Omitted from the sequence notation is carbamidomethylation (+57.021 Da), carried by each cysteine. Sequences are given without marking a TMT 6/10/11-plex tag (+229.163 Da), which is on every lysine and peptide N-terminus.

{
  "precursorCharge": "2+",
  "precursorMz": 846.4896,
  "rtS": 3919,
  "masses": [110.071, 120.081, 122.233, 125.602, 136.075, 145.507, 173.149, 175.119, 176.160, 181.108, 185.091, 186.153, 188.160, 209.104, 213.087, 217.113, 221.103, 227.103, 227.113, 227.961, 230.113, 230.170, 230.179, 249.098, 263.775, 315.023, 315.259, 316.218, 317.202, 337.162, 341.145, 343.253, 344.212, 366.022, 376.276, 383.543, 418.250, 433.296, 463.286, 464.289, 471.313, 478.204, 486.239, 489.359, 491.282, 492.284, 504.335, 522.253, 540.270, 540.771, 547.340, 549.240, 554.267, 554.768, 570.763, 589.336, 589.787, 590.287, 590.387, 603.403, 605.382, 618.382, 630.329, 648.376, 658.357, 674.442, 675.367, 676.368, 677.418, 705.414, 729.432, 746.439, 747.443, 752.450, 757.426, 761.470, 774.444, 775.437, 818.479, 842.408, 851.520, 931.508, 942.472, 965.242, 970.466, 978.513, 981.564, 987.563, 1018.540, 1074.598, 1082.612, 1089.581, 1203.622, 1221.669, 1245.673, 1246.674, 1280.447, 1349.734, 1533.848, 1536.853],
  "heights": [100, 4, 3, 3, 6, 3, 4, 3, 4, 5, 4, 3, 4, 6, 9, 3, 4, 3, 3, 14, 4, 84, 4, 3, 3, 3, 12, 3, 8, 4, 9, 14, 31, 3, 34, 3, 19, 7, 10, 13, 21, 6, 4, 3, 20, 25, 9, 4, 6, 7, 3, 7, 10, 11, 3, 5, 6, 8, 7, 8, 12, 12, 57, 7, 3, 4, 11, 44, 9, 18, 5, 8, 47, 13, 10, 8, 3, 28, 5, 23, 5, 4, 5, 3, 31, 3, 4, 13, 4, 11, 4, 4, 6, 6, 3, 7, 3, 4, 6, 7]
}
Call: LQFSPESANIK [99%]
Mods: only the fixed ones
Theoretical neutral mass: 1690.9660 Da
Observed mass: 1690.965 Da
Stretches of unproven order: P5-E6
Peak assignments: 376.276: y1, 489.359: y2, 603.403: y3, 674.442: y4, 761.470: y5, 987.563: y7, 1074.598: y8, 1221.669: y9, 1349.734: y10, 675.367: y10++, 343.253: b1, 471.313: b2, 618.382: b3, 705.414: b4, 931.508: b6, 1018.540: b7, 1089.581: b8, 1203.622: b9, 315.259: a1, 590.387: a3, 677.418: a4, 120.081: immonium F, 230.170: tag ion

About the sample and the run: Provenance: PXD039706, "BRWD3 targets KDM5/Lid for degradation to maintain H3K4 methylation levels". The sample was obtained from Drosophila melanogaster. Conditions of this sample: material: embryos; time: 18-24 h after egg laying; extract: anti-HA immunoprecipitation; mixed conditions: BRWD3-HA IP and Oregon-R control IP, 3 replicates each. Protease for the digest: trypsin. The instrument in this experiment was Orbitrap Fusion; ions were fragmented by HCD.